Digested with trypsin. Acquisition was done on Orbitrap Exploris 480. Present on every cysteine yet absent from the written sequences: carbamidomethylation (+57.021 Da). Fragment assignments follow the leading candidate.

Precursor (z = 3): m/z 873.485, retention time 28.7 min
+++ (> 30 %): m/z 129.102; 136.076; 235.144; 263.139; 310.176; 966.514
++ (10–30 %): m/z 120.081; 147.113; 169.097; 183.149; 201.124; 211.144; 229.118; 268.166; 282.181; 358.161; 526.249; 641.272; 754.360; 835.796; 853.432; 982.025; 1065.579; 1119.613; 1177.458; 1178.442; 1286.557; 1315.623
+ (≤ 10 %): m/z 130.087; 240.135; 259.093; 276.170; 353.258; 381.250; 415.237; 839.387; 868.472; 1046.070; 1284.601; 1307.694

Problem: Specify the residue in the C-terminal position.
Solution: Lysine, i.e. K.

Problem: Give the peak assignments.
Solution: y1-H2O at 129.102 | immonium Y at 136.076 | y8 at 966.514 | y2 at 310.176 | y9 at 1065.579 | immonium F at 120.081 | int. PA at 169.097 | y6 at 754.360 | int. PAV at 268.166 | y1 at 147.113 | y22+++ at 835.796 | y7 at 853.432 | y4 at 526.249 | b3 at 282.181 | y19++ at 1119.613 | y5 at 641.272 | b2 at 211.144 | int. ID at 229.118 | a2 at 183.149 | int. ID-CO at 201.124 | y17++ at 982.025 | int. FK at 276.170 | y18++ at 1046.070 | y1-NH3 at 130.087 | b4 at 381.250 | int. PAVF at 415.237

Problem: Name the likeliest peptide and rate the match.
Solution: IPAVFKIDALNENKVLVLDTDYK, probability 0.99